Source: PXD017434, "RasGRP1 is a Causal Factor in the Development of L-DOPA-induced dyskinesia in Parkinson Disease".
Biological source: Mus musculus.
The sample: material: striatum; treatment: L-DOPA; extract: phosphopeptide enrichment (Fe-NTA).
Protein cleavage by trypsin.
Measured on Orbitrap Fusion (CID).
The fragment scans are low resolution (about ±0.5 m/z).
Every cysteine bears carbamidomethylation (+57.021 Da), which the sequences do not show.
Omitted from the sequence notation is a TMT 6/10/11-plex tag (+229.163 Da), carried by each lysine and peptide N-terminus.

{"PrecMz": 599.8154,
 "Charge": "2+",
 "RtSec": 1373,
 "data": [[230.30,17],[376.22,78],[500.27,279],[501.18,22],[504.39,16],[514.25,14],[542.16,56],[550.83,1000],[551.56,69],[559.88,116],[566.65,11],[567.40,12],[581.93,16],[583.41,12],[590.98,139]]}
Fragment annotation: 550.83 -> p-H3PO4++; 590.98 -> p-H2O++; 376.22 -> y1
Call: S(+79.97)GGPSQK
Probability: 0.50
Could also be: SGGPS(+79.97)QK, probability 0.40
The fragments leave the site open.
Measured neutral mass: 1197.616 Da